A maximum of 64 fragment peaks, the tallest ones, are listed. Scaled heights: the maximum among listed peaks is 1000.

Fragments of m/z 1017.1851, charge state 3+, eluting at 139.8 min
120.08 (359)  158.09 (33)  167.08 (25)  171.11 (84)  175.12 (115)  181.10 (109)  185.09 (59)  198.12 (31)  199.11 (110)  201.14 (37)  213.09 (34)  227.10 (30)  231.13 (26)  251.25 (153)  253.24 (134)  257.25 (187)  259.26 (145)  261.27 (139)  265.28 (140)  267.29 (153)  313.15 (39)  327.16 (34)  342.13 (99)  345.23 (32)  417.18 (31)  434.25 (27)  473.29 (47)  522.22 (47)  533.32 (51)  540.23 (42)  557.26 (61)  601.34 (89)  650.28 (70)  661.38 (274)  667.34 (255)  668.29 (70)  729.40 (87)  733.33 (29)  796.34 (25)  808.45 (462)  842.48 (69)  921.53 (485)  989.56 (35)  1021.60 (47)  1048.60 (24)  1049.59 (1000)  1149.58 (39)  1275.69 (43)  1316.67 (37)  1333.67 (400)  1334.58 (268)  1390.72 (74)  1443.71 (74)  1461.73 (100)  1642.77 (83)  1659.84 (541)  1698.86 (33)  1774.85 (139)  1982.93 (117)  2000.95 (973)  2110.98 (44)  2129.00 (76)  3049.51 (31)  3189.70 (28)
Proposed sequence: [TMTpro]-EVQFLQPEDPTQPSC[Carbamidomethyl]FLQQQGLR
Confidence: secure
Elemental formula: C128[13C]7H210N34[15N]2O42S
Precursor error: +1.2 ppm
Bonds covered: 18 of 22
Order not fixed by the main ion series: P7-E8, P10-T11, P13-S14, G21-L22
Peak identities:
120.08 (359)[imm(F)]  158.09 (33)[y1-NH3]  167.08 (25)[internal-PS-H2O]  171.11 (84)[internal-GL]  175.12 (115)[y1]  181.10 (109)[internal-PT-H2O]  185.09 (59)[internal-PS]  198.12 (31)[?]  199.11 (110)[internal-PT]  201.14 (37)[?]  213.09 (34)[internal-DP]  227.10 (30)[?]  231.13 (26)[?]  251.25 (153)[?]  253.24 (134)[?]  257.25 (187)[?]  259.26 (145)[?]  261.27 (139)[?]  265.28 (140)[?]  267.29 (153)[?]  313.15 (39)[internal-QPS]  327.16 (34)[?]  342.13 (99)[internal-PED]  345.23 (32)[y3]  417.18 (31)[?]  434.25 (27)[b1]  473.29 (47)[y4]  522.22 (47)[?]  533.32 (51)[b2]  540.23 (42)[internal-PEDPT]  557.26 (61)[?]  601.34 (89)[y5]  650.28 (70)[?]  661.38 (274)[b3]  667.34 (255)[y11++]  668.29 (70)[?]  729.40 (87)[y6]  733.33 (29)[internal-PSC[Carbamidomethyl]FLQ]  796.34 (25)[?]  808.45 (462)[b4]  842.48 (69)[y7]  921.53 (485)[b5]  989.56 (35)[y8]  1021.60 (47)[a6]  1048.60 (24)[?]  1049.59 (1000)[b6]  1149.58 (39)[y9]  1275.69 (43)[b8]  1316.67 (37)[?]  1333.67 (400)[y11]  1334.58 (268)[?]  1390.72 (74)[b9]  1443.71 (74)[y12-H2O]  1461.73 (100)[y12]  1642.77 (83)[?]  1659.84 (541)[y14]  1698.86 (33)[b12-H2O]  1774.85 (139)[y15]  1982.93 (117)[y17-H2O]  2000.95 (973)[y17]  2110.98 (44)[y18-H2O]  2129.00 (76)[y18]  3049.51 (31)[?]  3189.70 (28)[?]

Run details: Organism of origin: Cricetulus griseus. Recorded for this sample: run type: fraction series; strain: CHO-K1 GS; material: cells; extract: tryptic peptides, high pH reversed-phase fraction; fraction: fraction 3. Digested with trypsin. Spectrometer: timsTOF Pro.